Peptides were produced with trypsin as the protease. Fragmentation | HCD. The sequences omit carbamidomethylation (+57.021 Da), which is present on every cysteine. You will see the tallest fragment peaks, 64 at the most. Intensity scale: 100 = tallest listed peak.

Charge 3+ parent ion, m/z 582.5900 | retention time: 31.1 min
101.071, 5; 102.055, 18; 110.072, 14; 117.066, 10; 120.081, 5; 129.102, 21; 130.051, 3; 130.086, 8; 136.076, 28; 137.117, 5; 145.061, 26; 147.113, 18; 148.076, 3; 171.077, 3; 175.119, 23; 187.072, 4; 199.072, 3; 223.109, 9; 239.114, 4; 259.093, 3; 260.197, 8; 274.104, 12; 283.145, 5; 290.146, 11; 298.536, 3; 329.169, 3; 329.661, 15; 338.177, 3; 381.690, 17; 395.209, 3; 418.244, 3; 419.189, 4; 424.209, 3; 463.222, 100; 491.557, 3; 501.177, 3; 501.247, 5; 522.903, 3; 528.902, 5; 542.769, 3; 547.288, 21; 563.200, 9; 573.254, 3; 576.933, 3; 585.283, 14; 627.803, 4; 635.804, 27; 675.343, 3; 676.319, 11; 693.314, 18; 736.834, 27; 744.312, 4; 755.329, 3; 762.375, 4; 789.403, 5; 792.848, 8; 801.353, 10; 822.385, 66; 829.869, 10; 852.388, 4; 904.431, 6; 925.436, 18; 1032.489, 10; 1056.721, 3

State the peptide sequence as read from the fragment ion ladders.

With m/z 582.5900 and charge 3+, the precursor has a neutral mass of 1744.748 Da.

From the C-terminus, the y series, with water plus one proton (19.018) as its origin:
y1 175.119: +156.101 = R
y2 290.146: +115.027 = D
y3 418.244: +128.098 = K
y4 547.288: +129.044 = E
y5 676.319: +129.031 = E
y6 789.403: +113.084 = L/I
y7 904.431: +115.028 = D
y8 1032.489: +128.058 = Q
MH+ minus the last y ion: 713.27 = a gap that this step does not resolve

b-ion series, N-terminus onward, starting at 1.007 (a proton):
b2 145.061: +144.054 = a gap that could be G + S
b3 274.104: +129.043 = E

From b 274.104, y 1032.489 and the neutral mass: 440.17 = a gap that this step does not resolve

Partial sequence: <gap 144.054>E<gap 440.17>QDLEEKDR. Any L could be I.

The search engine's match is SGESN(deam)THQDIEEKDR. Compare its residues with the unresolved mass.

144.054 = SG (calculated 144.053)
440.17 = SN(deam)TH (calculated 440.166)
Total: 1744.750 Da calculated, 1744.748 Da from the precursor.

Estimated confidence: very strong
Fragment ions:
- 175.119: y1
- 290.146: y2
- 418.244: y3
- 547.288: y4
- 676.319: y5
- 789.403: y6
- 395.209: y6^2+
- 904.431: y7
- 1032.489: y8
- 585.283: y9^2+
- 635.804: y10^2+
- 693.314: y11^2+
- 736.834: y12^2+
- 491.557: y12^3+
- 801.353: y13^2+
- 829.869: y14^2+
- 145.061: b2
- 274.104: b3
- 329.661: y5-18^2+
- 792.848: y13-17^2+
- 117.066: a2
- 101.071: immonium Q
- 102.055: immonium E
- 110.072: immonium H